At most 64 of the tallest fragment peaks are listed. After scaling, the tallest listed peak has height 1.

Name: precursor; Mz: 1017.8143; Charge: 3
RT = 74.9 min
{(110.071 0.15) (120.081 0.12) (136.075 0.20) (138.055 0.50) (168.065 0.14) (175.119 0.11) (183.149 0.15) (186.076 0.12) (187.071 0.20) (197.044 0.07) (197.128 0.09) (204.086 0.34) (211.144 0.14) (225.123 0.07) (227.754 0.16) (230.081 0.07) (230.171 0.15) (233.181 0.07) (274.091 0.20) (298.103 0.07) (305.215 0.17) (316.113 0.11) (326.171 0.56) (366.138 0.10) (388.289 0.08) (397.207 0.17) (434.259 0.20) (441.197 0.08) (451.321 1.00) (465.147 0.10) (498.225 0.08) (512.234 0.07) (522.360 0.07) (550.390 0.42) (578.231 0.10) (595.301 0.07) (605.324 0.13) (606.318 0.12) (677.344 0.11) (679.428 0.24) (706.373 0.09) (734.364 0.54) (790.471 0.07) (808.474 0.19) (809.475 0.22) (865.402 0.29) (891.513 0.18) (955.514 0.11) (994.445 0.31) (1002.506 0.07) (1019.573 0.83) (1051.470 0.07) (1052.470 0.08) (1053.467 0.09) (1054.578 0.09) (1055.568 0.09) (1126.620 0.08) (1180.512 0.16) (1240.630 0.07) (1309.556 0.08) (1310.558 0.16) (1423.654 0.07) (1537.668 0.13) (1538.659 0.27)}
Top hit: [TMTpro]-EGNEMEGEELDPLDAYM[Oxidation]EEVK[TMTpro]
P(correct): 0.99
Mods: a TMTpro tag on the N-terminus, oxidation on M17 and a TMTpro tag on K21; Chemical formula: C117[13C]14H205N25[15N]4O49S2; Theoretical neutral mass: 3050.4233 Da; Precursor error: -0.7 ppm; Intensity explained: 51%; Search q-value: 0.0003; Taxon: Homo sapiens; Order taken from the database: G2-N3, L10-D11, P12-Y16
Fragment ions:
136.075  immonium Y
298.103  internal EGE-H2O
305.215  tag ion
316.113  internal EGE
326.171  internal LDP
397.207  internal PLDA
434.259  b_1
441.197  internal DPLD
451.321  y_1
550.390  y_2
605.324  b_3
679.428  y_3
706.373  a_4
734.364  b_4
790.471  y_4-H2O
808.474  y_4
865.402  b_5
891.513  y_5-CH4SO
955.514  y_5
994.445  b_6
1051.470  b_7
1052.470  b_7 iso1
1053.467  b_7 iso2
1054.578  y_6-CH4SO
1180.512  b_8
1309.556  b_9
1537.668  b_11

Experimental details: organism=Homo sapiens. Sample conditions: material: cells. The proteins had been digested by trypsin. Precursor fragmentation: HCD.